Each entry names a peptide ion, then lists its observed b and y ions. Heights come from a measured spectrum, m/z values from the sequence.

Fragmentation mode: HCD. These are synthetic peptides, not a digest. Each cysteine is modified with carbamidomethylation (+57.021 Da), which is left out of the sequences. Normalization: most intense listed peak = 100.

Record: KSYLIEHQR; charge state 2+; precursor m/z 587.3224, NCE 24
175.119 [12%] "y1"
216.134 [21%] "b2"
303.178 [19%] "y2"
379.198 [7%] "b3"
398.227 [8%] "y6(2+)"
440.236 [35%] "y3"
479.759 [35%] "y7(2+)"
492.282 [24%] "b4"
523.275 [99%] "y8(2+)"
569.279 [70%] "y4"
605.366 [26%] "b5"
682.363 [75%] "y5"
734.408 [16%] "b6"
795.447 [35%] "y6"
871.467 [13%] "b7"
958.510 [64%] "y7"
999.526 [12%] "b8"
1045.542 [100%] "y8"

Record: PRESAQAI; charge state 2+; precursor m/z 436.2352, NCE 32
132.102 [54%] "y1"
203.139 [31%] "y2"
235.622 [4%] "b4(2+)"
254.161 [10%] "b2"
271.140 [11%] "b5(2+)"
335.169 [31%] "b6(2+)"
370.688 [4%] "b7(2+)"
383.204 [3%] "b3"
470.236 [12%] "b4"
541.273 [65%] "b5"
669.331 [100%] "b6"
740.369 [47%] "b7"
774.410 [2%] "y7"

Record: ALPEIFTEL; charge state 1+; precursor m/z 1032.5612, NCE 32
185.128 [9%] "b2"
282.181 [10%] "b3"
362.192 [20%] "y3"
411.224 [100%] "b4"
509.261 [14%] "y4"
524.308 [43%] "b5"
622.345 [6%] "y5"
671.376 [20%] "b6"
772.424 [7%] "b7"
848.440 [37%] "y7"
901.467 [4%] "b8"

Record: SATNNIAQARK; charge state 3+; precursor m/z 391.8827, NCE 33
147.113 [18%] "y1"
159.076 [19%] "b2"
260.124 [3%] "b3"
287.177 [3%] "y5(2+)"
303.214 [3%] "y2"
343.719 [3%] "y6(2+)"
400.741 [4%] "y7(2+)"
457.762 [4%] "y8(2+)"
488.210 [5%] "b5"
502.310 [39%] "y4"
508.286 [5%] "y9(2+)"
514.268 [1%] "b10(2+)"
573.347 [100%] "y5"
686.431 [20%] "y6"
800.474 [21%] "y7"
914.517 [4%] "y8"

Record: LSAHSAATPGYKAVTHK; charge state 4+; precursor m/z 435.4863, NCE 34
147.113 [95%] "y1"
201.123 [20%] "b2"
284.172 [34%] "y2"
342.214 [15%] "y6(2+)"
385.219 [26%] "y3"
409.219 [16%] "b4"
447.227 [17%] "b10(2+)"
452.256 [17%] "y8(2+)"
489.928 [56%] "y14(3+)"
496.251 [9%] "b5"
500.782 [100%] "y9(2+)"
542.618 [40%] "y16(3+)"
551.306 [29%] "y10(2+)"
555.325 [74%] "y5"
586.825 [12%] "y11(2+)"
622.343 [9%] "y12(2+)"
638.326 [27%] "b7"
665.859 [34%] "y13(2+)"
683.420 [35%] "y6"
734.389 [10%] "y14(2+)"
739.373 [11%] "b8"
846.483 [12%] "y7"
903.505 [18%] "y8"
1000.557 [55%] "y9"

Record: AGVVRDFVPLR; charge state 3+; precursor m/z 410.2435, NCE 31
129.066 [6%] "b2"
175.119 [29%] "y1"
193.132 [12%] "y3(2+)"
228.134 [2%] "b3"
288.203 [7%] "y2"
299.669 [1%] "b6(2+)"
385.256 [84%] "y3"
451.764 [5%] "y7(2+)"
483.304 [1%] "b5"
484.324 [5%] "y4"
501.298 [41%] "y8(2+)"
550.832 [35%] "y9(2+)"
579.343 [100%] "y10(2+)"
598.331 [11%] "b6"
631.393 [6%] "y5"
745.399 [26%] "b7"
746.420 [15%] "y6"
844.468 [3%] "b8"